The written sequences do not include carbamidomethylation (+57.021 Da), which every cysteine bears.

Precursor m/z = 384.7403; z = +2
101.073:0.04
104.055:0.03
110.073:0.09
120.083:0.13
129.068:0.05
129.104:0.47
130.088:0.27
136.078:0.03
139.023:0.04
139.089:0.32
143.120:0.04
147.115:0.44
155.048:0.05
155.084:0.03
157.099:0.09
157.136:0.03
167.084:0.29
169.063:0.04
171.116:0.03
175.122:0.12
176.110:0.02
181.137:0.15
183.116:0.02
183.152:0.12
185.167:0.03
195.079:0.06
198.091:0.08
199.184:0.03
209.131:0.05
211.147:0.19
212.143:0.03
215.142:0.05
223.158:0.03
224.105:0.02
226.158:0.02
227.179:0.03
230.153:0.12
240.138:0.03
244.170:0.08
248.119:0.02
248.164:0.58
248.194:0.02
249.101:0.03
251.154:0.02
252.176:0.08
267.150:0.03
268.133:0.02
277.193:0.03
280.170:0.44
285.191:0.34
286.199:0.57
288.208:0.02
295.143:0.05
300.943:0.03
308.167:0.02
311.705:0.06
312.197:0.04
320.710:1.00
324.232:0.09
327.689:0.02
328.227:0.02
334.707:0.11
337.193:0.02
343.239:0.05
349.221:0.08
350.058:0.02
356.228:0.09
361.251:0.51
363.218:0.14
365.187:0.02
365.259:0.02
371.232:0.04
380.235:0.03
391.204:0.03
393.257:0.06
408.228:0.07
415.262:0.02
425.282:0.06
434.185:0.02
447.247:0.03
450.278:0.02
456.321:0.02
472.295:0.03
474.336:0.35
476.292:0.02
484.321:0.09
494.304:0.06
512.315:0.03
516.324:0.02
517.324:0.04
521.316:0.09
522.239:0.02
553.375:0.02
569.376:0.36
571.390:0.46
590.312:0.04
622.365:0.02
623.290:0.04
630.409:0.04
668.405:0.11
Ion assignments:
147.115: y1 +K
248.164: y2 +T
361.251: y3 +I
474.336: y4 +I
571.390: y5 +P
286.199: y5++
320.710: y6++ +S(-h2o)
356.228: y7++ +A
129.068: b2 +GA
198.091: b3 +S(-h2o)
295.143: b4 +P
408.228: b5 +I
521.316: b6 +I
622.365: b7 +T
129.104: y1-H2O
130.088: y1-NH3
230.153: y2-H2O
343.239: y3-H2O
456.321: y4-H2O
553.375: y5-H2O
277.193: y5-H2O++
311.705: y6-H2O++
312.197: y6-NH3++
101.073: a2
267.150: a4
380.235: a5
139.089: int(S(-h2o)P-CO)
167.084: int(S(-h2o)P)
183.152: int(PI-CO)
199.184: int(II-CO)
211.147: int(PI)
215.142: int(IT)
227.179: int(II)
280.170: int(S(-h2o)PI)
324.232: int(PII)
328.227: int(IIT)
393.257: int(S(-h2o)PII)
425.282: int(PIIT)
Candidate: GAS(-h2o)PIITK
Confidence: 90%
Mods: dehydration on S3
Formula: C35H61N9O10
Monoisotopic mass: 767.4541 Da
Share of listed intensity explained: 68%
Bond coverage: 7 of 7
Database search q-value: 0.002
Protein match: Large ribosomal subunit protein uL22 (rplV, A0A1D2LCI4)
Residues: 46-53
Observed mass: 767.466 Da
Order not fixed by the main ion series: none

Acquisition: Peptides were produced with trypsin as the protease. Acquisition: HCD on Q Exactive HF-X.